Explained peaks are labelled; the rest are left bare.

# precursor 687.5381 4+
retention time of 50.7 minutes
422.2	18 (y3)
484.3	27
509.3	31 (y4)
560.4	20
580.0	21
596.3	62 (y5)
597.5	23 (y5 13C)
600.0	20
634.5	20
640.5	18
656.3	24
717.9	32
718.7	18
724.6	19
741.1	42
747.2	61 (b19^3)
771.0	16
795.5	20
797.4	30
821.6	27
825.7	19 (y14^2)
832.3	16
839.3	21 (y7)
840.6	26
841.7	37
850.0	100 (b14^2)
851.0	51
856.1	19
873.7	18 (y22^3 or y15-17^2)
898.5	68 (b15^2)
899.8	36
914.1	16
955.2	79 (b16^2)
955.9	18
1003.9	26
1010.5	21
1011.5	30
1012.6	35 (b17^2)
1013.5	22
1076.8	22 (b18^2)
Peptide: EHLDMC[+57.0215]QALSC[+57.0215]HTDPLDQSSC[+57.0215]SR
Confidence in the match: very likely
PTMs: carbamidomethylation on C6, carbamidomethylation on C11 and carbamidomethylation on C21
Theoretical neutral mass: 2746.1204 Da
Precursor mass error: +1.1 ppm
Intensity explained: 45%
Backbone bonds with an ion: 8 of 22
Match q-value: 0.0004
Protein match: A disintegrin and metalloproteinase with thrombospondin motifs 13 (ADAMTS13, Q76LX8)
Residues: 327-349
Protein's organism: Homo sapiens
Observed mass: 2746.123 Da
Stretches of unproven order: E1-L9, S10-D14, C21-R23

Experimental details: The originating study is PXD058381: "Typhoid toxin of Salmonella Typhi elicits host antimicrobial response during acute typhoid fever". Source species: Homo sapiens. Recorded for this sample: material: blood plasma, immunodepleted of 14 abundant proteins. Protein cleavage by trypsin. Mass spectrometer LTQ Orbitrap Elite, fragmentation CID. Expect fragment mass errors of up to 0.5 m/z.